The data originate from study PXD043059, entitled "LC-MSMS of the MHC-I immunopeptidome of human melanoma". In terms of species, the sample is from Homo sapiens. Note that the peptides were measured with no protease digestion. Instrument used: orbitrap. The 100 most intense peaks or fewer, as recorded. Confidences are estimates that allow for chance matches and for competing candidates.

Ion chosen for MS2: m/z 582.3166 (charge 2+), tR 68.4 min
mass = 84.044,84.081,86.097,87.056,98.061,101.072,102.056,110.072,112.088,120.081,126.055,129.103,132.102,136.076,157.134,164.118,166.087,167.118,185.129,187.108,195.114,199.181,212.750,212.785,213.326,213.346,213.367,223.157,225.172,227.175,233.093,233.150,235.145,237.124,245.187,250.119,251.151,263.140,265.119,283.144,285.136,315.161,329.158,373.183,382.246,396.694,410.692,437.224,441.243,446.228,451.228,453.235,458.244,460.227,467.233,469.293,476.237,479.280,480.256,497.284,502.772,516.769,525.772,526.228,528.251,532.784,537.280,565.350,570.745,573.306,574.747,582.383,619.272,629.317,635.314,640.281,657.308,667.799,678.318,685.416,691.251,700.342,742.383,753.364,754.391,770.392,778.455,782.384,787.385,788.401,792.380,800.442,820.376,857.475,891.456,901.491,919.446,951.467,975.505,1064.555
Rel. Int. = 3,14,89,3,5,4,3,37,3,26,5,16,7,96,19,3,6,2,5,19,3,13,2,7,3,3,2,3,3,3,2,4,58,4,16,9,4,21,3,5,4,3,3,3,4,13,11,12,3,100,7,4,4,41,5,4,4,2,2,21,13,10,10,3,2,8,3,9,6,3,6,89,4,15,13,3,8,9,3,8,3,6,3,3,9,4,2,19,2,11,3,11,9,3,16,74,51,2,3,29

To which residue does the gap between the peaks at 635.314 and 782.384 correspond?
That is a gap of 147.070, so it matches phenylalanine (F) (residue mass 147.068).

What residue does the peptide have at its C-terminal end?
That is leucine or isoleucine (L/I).

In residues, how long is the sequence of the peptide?
Residues: 9.

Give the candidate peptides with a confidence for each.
{"VYTDRFHLI": "99%"}

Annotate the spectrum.
  132.10 y(1)
  245.19 y(2)
  382.25 y(3)
  685.42 y(5)
  800.44 y(6)
  901.49 y(7)
  1064.56 y(8)
  532.78 y(8)(2+)
  263.14 b(2)
  635.31 b(5)
  782.38 b(6)
  919.45 b(7)
  460.23 b(7)(2+)
  516.77 b(8)(2+)
  227.18 y(2)-H2O
  235.15 a(2)
  754.39 a(6)
  573.31 precursor-H2O(2+)
  223.16 internal HL-CO
  237.12 internal YT-CO
  251.15 internal HL
  265.12 internal YT
  285.14 internal FH
  373.18 internal TDR
  86.10 immonium L/I
  110.07 immonium H
  112.09 immonium R-NH3
  120.08 immonium F
  136.08 immonium Y

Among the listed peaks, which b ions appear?
b2, b5, b6, b7 and b8.

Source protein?
HEAT repeat-containing protein 5A (HEATR5A, Q86XA9), residues 1548 to 1556.

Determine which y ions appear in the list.
y1, y2, y3, y5, y6, y7 and y8.